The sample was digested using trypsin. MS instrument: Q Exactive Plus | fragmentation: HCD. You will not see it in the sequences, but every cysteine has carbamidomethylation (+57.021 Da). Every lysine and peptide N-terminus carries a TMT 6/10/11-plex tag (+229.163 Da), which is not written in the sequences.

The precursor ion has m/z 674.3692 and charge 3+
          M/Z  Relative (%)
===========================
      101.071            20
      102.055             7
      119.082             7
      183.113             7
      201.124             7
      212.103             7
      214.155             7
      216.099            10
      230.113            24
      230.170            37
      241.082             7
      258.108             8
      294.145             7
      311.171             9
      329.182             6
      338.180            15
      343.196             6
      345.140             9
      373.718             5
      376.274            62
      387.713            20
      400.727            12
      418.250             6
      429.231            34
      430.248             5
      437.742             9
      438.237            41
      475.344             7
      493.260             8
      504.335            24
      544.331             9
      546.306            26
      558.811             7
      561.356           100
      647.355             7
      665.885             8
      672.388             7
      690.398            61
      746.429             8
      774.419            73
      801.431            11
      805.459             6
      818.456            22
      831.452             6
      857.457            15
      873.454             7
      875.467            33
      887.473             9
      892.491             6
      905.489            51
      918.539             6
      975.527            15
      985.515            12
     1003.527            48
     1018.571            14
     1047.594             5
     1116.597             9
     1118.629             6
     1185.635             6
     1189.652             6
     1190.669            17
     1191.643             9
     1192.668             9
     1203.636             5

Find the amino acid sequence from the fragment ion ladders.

With a charge of 3+, the precursor at m/z 674.3692 amounts to 2020.086 Da as a neutral molecule.

y series from the C-terminal end, starting value H2O + H+ (19.018):
y1 376.274: +357.256 = K(+229.16)
y2 504.335: +128.061 = Q
y3 561.356: +57.021 = G
y4 690.398: +129.042 = E
y5 818.456: +128.058 = Q
y6 905.489: +87.033 = S
y7 1018.571: +113.082 = L/I
Last y -> MH+ (whole peptide): 1002.52 = a gap, left open

Reading from the N-terminal end, the b series starts at a proton (1.007):
b2 418.250: +417.243 = a gap that fits G + M, or S + T, after taking off the terminal +229.16 (order open)
b3 546.306: +128.056 = Q
b5 774.419: +228.113 = a gap that fits D + L/I, or E + V, or M + P (order open)
b6 875.467: +101.048 = T
b7 1003.527: +128.060 = Q
b9 1203.636: +200.109 = a gap that fits L/I + S, or T + V (order open)

Reading, N- to C-terminus: <gap 417.243>Q<gap 228.113>TQLSQEGQK (unresolved stretches are given as masses). Each L may be isoleucine.

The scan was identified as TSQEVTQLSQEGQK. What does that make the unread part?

417.243 = [TMT6plex]-TS (calculated 417.243)
228.113 = EV (calculated 228.111)
The peptide's calculated mass is 2020.084 Da.

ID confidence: near certain
Identified fragments: y1 at 376.274; y2 at 504.335; y3 at 561.356; y4 at 690.398; y5 at 818.456; y6 at 905.489; y7 at 1018.571; b2 at 418.250; b3 at 546.306; b5 at 774.419; b6 at 875.467; b7 at 1003.527; b9 at 1203.636; y3-NH3 at 544.331; y4-H2O at 672.388; y5-NH3 at 801.431; y5-H2O^2+ at 400.727; y6-H2O at 887.473; b6-H2O at 857.457; b7-H2O at 985.515; b9-H2O at 1185.635; a5 at 746.429; a7 at 975.527; VT-H2O internal at 183.113; VT internal at 201.124; TQ-H2O internal at 212.103; SQ internal at 216.099; TQ internal at 230.113; QE internal at 258.108; VTQ-H2O internal at 311.171; VTQ internal at 329.182; TQL internal at 343.196; SQE internal at 345.140; imm. Q at 101.071; imm. E at 102.055; intact tag at 230.170